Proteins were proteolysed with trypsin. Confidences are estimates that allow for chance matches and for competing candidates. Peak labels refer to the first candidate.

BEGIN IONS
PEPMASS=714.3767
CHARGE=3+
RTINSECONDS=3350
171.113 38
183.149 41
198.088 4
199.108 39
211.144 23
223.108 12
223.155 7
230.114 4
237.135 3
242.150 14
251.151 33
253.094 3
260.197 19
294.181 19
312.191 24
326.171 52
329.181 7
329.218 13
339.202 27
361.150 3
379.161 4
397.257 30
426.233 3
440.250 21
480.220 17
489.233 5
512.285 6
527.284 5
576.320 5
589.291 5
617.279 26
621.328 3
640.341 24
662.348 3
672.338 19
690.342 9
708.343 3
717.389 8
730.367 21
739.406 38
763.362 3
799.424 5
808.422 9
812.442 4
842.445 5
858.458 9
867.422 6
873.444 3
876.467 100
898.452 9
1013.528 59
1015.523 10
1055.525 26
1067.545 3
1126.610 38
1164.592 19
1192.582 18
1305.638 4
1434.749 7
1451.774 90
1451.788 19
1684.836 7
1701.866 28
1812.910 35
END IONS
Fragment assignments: 260.197 -> y2, 397.257 -> y3, 512.285 -> y4, 640.341 -> y5, 739.406 -> y6, 876.467 -> y7, 1013.528 -> y8, 1126.610 -> y9, 621.328 -> y10++, 1451.774 -> y12, 1701.866 -> y14, 199.108 -> b2, 312.191 -> b3, 440.250 -> b4, 527.284 -> b5, 690.342 -> b6, 1015.523 -> b9, 858.458 -> y7-H2O, 1434.749 -> y12-NH3, 717.389 -> y12-H2O++, 1684.836 -> y14-NH3, 842.445 -> y14-H2O++, 1812.910 -> y15-NH3, 294.181 -> b3-H2O, 672.338 -> b6-H2O, 171.113 -> a2, 662.348 -> a6, 183.149 -> internal PL-CO, 211.144 -> internal PL, 223.155 -> internal IH-CO, 237.135 -> internal HV, 242.150 -> internal LQ, 251.151 -> internal IH, 253.094 -> internal DH, 326.171 -> internal PLD, 329.181 -> internal LQS, 339.202 -> internal PLQ, 361.150 -> internal QSY-H2O, 379.161 -> internal QSY, 426.233 -> internal PLQS, 480.220 -> internal HVQD, 489.233 -> internal YPLD
Top candidate: TPLQSYPLDIHHVQDHLK
Certainty: 99%
Modifications: none
Monoisotopic mass: 2140.1065 Da
Share of listed intensity explained: 81%
Bonds covered: 14 of 17
Observed mass: 2140.108 Da
Order not fixed by the main ion series: T1-P2, P7-L8, L17-K18